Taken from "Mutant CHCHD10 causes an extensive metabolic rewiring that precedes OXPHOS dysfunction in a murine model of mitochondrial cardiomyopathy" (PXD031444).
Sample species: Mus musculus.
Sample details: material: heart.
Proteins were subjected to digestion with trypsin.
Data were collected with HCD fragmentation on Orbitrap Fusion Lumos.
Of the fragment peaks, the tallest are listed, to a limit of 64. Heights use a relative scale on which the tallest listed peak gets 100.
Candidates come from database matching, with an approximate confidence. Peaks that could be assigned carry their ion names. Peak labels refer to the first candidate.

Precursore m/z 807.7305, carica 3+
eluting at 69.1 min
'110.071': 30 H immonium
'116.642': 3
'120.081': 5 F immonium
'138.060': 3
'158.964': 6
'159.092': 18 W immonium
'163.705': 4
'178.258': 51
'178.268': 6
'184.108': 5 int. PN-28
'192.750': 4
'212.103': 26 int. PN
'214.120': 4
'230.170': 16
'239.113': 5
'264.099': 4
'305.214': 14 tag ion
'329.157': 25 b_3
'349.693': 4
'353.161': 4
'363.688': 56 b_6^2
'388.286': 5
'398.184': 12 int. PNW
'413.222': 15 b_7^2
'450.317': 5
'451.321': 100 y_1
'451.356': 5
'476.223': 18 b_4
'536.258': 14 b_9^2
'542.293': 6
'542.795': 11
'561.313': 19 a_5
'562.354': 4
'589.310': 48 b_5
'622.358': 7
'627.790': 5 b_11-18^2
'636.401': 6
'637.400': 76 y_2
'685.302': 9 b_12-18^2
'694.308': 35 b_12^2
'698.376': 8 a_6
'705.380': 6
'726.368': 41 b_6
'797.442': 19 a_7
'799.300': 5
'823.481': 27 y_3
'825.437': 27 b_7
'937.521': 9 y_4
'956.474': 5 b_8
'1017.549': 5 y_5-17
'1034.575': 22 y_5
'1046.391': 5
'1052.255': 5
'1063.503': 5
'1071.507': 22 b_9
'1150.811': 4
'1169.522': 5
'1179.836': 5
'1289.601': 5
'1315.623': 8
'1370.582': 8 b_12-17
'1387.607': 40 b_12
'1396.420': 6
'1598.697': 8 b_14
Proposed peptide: RGDFIHVMDNSDPNWWK(+304.21) - confident, 99%
Calculated mass: 2420.1656 Da
Intensity explained: 77%
Source protein: Growth factor receptor-bound protein 2 (Grb2, Q60631)
Location: 179-195
Protein's organism: Mus musculus
Order taken from the database: R1-D3, N10-D12